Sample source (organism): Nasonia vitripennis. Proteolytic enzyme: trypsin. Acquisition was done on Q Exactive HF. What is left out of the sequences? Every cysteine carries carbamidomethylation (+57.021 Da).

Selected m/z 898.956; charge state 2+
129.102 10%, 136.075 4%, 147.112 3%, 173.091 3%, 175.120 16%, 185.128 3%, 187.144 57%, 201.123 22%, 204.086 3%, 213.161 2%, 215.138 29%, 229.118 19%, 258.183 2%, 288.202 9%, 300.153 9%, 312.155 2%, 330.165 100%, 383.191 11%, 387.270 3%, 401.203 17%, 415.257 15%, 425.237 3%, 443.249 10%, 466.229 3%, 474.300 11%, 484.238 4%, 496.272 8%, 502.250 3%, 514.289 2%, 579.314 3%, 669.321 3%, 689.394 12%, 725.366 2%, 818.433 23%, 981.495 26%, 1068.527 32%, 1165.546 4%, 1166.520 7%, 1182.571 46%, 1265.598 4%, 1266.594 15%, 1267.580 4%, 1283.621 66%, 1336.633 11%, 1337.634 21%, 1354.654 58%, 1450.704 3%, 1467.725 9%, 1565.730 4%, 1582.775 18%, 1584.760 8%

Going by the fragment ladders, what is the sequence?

With a charge of 2+, the precursor at m/z 898.956 amounts to 1795.897 Da as a neutral molecule.

Take water plus a proton (19.018) as the start and read the y series from the C-terminus:
y1 175.120: +156.102 = R
y2 288.202: +113.082 = L/I
y3 387.270: +99.068 = V
y4 474.300: +87.030 = S
y6 689.394: +215.094 = possibly N + T, or Q + S
y7 818.433: +129.039 = E
y8 981.495: +163.062 = Y
y9 1068.527: +87.032 = S
y10 1182.571: +114.044 = N
y11 1283.621: +101.050 = T
y12 1354.654: +71.033 = A
y13 1467.725: +113.071 = L/I
Step from the final y ion to the whole peptide (MH+): 329.18 = a gap (residues unknown)

The b ladder begins at 1.007 (a proton) and is read from the N-terminus:
b2 215.138: +214.131 = possibly L/I + T
b3 330.165: +115.027 = D
b4 443.249: +113.084 = L/I
b5 514.289: +71.040 = A

The steps fix [gap 214.131]DLATNSYE[gap 215.094]SVLR, where a mass stands for residues that they leave open. Any L could be I.

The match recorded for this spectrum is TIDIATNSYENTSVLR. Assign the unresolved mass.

214.131: TI, 214.132 by calculation
215.094: NT, 215.091 by calculation
Its calculated mass is 1795.895 Da, and the precursor gives 1795.897.

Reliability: 99%
Marked peaks: immonium Y (136.075), int AT (173.091), y1 (175.120), int IA (185.128), a2 (187.144), int ID-CO (201.123), int VL (213.161), b2 (215.138), int ID (229.118), y2 (288.202), int DIA (300.153), b3-H2O (312.155), b3 (330.165), y3 (387.270), int DIAT (401.203), a4 (415.257), b4-H2O (425.237), b4 (443.249), y4 (474.300), b5-H2O (496.272), b5 (514.289), y12-NH3++ (669.321), y6 (689.394), y13-H2O++ (725.366), y7 (818.433), y8 (981.495), y9 (1068.527), y10-NH3 (1165.546), y10 (1182.571), y11-H2O (1265.598), y11-NH3 (1266.594), y11 (1283.621), y12-H2O (1336.633), y12-NH3 (1337.634), y12 (1354.654), y13-NH3 (1450.704), y13 (1467.725), y14-NH3 (1565.730), y14 (1582.775)